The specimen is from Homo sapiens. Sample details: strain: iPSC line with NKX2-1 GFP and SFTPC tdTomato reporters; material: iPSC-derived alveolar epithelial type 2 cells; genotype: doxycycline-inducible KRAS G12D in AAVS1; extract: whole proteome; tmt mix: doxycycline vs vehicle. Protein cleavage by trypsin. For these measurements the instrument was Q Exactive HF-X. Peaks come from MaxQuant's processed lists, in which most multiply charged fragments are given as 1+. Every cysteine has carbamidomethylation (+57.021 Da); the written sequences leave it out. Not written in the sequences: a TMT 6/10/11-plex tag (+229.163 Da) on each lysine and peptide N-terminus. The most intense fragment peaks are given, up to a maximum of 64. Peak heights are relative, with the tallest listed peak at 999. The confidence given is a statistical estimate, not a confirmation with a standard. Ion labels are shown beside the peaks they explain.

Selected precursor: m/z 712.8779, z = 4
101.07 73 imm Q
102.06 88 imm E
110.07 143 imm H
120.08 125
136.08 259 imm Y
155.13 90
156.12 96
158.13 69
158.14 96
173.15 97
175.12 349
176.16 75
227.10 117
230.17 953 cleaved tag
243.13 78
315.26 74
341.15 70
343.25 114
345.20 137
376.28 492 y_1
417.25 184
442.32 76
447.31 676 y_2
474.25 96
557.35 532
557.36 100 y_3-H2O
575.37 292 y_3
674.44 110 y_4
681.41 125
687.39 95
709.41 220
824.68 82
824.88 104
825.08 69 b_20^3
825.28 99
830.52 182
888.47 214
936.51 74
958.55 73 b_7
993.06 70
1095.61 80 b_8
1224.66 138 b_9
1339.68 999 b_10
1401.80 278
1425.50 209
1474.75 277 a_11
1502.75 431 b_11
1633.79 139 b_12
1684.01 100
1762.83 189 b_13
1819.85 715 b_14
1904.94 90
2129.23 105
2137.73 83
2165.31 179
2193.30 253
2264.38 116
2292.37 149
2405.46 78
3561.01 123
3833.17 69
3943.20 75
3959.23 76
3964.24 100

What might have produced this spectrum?
1) RGATELTHEDYMEGILEVQAK (almost certain)

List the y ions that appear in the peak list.
y1, y2, y3 and y4.

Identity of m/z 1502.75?
The peak at m/z 1502.75 is assigned to b_11, which represents the first 11 residues (RGATELTHEDY), charge 1+.